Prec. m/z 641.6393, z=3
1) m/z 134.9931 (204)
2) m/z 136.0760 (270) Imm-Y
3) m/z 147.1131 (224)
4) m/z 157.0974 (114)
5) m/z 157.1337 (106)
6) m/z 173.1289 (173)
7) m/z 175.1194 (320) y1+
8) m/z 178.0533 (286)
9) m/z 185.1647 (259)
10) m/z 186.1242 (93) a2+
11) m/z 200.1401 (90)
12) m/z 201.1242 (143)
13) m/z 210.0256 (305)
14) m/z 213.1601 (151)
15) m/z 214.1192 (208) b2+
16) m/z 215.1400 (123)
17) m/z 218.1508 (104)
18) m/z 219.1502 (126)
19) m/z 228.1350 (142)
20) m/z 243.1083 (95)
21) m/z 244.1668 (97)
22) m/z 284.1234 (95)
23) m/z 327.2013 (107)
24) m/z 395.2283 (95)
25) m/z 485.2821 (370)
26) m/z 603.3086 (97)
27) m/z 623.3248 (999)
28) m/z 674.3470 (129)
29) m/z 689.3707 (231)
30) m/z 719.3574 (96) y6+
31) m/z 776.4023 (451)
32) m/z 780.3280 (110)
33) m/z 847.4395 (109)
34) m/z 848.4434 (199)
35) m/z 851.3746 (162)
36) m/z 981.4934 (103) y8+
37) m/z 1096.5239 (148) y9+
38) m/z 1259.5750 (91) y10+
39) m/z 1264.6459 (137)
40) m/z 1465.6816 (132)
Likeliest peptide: VNYGVMYDYVEKEGTR, 90%
Formula: C85H127N21O28S
Monoisotopic mass: 1921.8880 Da
Precursor error: +4.2 ppm
Cleavages seen: 6 of 15
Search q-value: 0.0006
From protein: Putative mitochondrial cysteine synthase (MCY1, P53206)
Protein positions: 266-281
Neutral mass: 1921.896 Da
Order taken from the database: V1-N2, Y3-M6, Y9-V10, E11-T15

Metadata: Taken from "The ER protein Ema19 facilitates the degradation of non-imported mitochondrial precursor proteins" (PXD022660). The study's record names Chlamydomonas reinhardtii and Saccharomyces cerevisiae. Sample conditions: material: cell lysate; medium: full medium with 2% glucose; extract: GFP-Trap co-immunoprecipitation, on-bead tryptic digest. Proteins were subjected to digestion with trypsin. Tandem mass spectra were obtained on Q Exactive HF. Where isotope peaks gave a fragment's charge, it was converted to its singly charged m/z.